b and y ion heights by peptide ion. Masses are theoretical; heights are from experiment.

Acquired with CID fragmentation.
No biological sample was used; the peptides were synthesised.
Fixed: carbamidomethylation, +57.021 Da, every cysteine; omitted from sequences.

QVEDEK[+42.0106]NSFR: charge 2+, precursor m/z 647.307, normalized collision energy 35
<peaks>
228.134   800 "b2"
322.187   3100 "y2"
347.188   300 "y5^2+"
357.177   1000 "b3"
409.219   5800 "y3"
411.709   500 "y6^2+"
443.201   400 "b7^2+"
469.222   1999 "y7^2+"
472.204   700 "b4"
486.717   200 "b8^2+"
523.262   9999 "y4"
533.744   2500 "y8^2+"
560.251   800 "b9^2+"
583.278   3100 "y9^2+"
601.246   1999 "b5"
693.368   8100 "y5"
771.352   1000 "b6"
822.410   3701 "y6"
885.395   800 "b7"
937.437   5600 "y7"
972.427   400 "b8"
1066.480   6498 "y8"
1119.495   700 "b9"
1165.548   200 "y9"
</peaks>

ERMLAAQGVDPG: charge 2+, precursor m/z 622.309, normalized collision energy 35
<peaks>
286.151   200 "b2"
288.119   3200 "y3"
387.187   100 "y4"
400.708   400 "b7^2+"
417.191   200 "b3"
429.219   200 "b8^2+"
444.209   900 "y5"
478.753   600 "b9^2+"
530.276   1100 "b4"
536.266   1899 "b10^2+"
557.787   400 "y11^2+"
572.267   1500 "y6"
584.793   600 "b11^2+"
601.313   1600 "b5"
643.305   900 "y7"
672.350   1800 "b6"
714.342   600 "y8"
800.408   2500 "b7"
827.426   200 "y9"
857.430   500 "b8"
956.498   6899 "b9"
958.466   500 "y10"
1071.525   9999 "b10"
</peaks>

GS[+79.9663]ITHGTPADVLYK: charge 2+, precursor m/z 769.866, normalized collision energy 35
<peaks>
310.176   1200 "y2"
423.260   9999 "y3"
453.750   200 "y8^2+"
482.261   100 "y9^2+"
509.206   300 "b10^2+"
522.329   3899 "y4"
550.790   3601 "y10^2+"
558.740   200 "b11^2+"
576.218   1200 "b5"
601.314   2700 "y11^2+"
615.282   300 "b12^2+"
633.239   300 "b6"
637.356   3100 "y5"
657.856   2400 "y12^2+"
708.393   300 "y6"
734.287   1999 "b7"
741.355   800 "y13^2+"
805.445   4299 "y7"
902.377   200 "b9"
906.493   1500 "y8"
963.515   5000 "y9"
1017.404   1200 "b10"
1100.573   700 "y10"
1116.472   300 "b11"
1201.621   400 "y11"
1229.556   600 "b12"
1392.620   700 "b13"
</peaks>

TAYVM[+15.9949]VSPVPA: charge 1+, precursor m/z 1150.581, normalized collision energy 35
<peaks>
470.261   300 "y5"
569.329   100 "y6"
582.259   200 "b5"
681.328   800 "b6"
716.365   100 "y7"
768.360   1300 "b7"
815.433   200 "y8"
865.412   600 "b8"
964.481   9999 "b9"
978.496   100 "y9"
1061.534   400 "b10"
</peaks>

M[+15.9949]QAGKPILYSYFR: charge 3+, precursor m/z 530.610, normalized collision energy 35
<peaks>
276.101   1400 "b2"
286.645   200 "y4^2+"
315.157   100 "b6^2+"
322.187   500 "y2"
347.138   1000 "b3"
368.177   1500 "y5^2+"
371.699   900 "b7^2+"
404.160   200 "b4"
424.719   300 "y6^2+"
428.241   1800 "b8^2+"
481.261   200 "y7^2+"
485.251   1899 "y3"
509.773   9999 "b9^2+"
553.289   500 "b10^2+"
572.283   4099 "y4"
593.835   200 "y9^2+"
622.345   3899 "y10^2+"
634.821   200 "b11^2+"
657.864   9901 "y11^2+"
708.355   100 "b12^2+"
721.893   800 "y12^2+"
735.346   4799 "y5"
742.392   500 "b7"
848.430   1300 "y6"
855.476   800 "b8"
1058.567   800 "y8"
</peaks>

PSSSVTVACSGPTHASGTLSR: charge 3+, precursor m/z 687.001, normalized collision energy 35
<peaks>
262.151   200 "y2"
272.124   300 "b3"
359.156   700 "b4"
375.235   100 "y3"
414.720   500 "y8^2+"
458.225   400 "b5"
513.770   600 "y10^2+"
533.304   700 "y5"
542.281   700 "y11^2+"
559.272   400 "b6"
585.797   700 "y12^2+"
620.336   1600 "y6"
658.341   800 "b7"
665.812   2700 "y13^2+"
691.373   200 "y7"
701.331   3798 "y14^2+"
720.333   400 "b15^2+"
729.378   200 "b8"
750.865   2300 "y15^2+"
792.360   500 "b17^2+"
801.389   9999 "y16^2+"
828.432   400 "y8"
842.883   100 "b18^2+"
850.923   1899 "y17^2+"
894.439   1400 "y18^2+"
899.425   200 "b19^2+"
929.480   200 "y9"
937.955   4299 "y19^2+"
942.941   100 "b20^2+"
981.471   2300 "y20^2+"
1026.533   300 "y10"
1033.462   200 "b11"
1083.554   200 "y11"
1170.586   300 "y12"
1330.617   200 "y13"
</peaks>